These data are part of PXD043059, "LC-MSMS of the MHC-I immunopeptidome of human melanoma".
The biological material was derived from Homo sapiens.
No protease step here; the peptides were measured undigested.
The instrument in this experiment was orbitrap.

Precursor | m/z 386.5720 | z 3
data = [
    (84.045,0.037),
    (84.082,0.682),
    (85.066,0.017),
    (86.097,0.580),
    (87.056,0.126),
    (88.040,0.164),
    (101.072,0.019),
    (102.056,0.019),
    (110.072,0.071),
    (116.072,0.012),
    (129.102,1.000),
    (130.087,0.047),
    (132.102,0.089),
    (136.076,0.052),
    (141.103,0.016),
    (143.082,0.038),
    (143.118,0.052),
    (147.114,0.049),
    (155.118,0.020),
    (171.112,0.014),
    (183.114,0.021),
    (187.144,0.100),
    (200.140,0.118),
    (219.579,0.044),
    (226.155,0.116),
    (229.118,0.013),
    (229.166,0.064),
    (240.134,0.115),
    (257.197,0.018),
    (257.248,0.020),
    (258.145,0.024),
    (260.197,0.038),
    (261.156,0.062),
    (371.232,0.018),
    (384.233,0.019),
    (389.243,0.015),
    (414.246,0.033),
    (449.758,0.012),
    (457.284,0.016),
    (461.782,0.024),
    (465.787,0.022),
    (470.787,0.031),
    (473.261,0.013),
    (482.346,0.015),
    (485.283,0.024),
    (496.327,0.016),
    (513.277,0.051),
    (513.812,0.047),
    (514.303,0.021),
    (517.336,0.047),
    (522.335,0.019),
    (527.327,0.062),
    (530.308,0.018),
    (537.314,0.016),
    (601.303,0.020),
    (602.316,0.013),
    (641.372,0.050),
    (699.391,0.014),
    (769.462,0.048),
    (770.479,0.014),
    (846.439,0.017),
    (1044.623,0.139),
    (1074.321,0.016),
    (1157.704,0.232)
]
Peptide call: NIREKKEKL (high)
Precursor mass error: +1.2 ppm
Intensity explained: 48%
Cleavages seen: 8 of 8
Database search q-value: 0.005
Organism: Homo sapiens
Neutral mass: 1156.694 Da
Residues whose order the peaks leave open: none
Annotated peaks:
immonium K-NH3	84.082
immonium L/I	86.097
precursor	1157.704
a1	87.056
a2	200.140
y1	132.102
int. IREK	527.327
b4	513.277
b5	641.372
b6	769.462
y4	517.336
b8^2+	513.812
y2	260.197
immonium E-H2O	84.045
int. REK	414.246
a4	485.283
y7^2+	465.787
y8^2+	522.335
immonium E	102.056
b3	384.233
y3-H2O	371.232
y7-NH3^2+	457.284
y3	389.243
b7^2+	449.758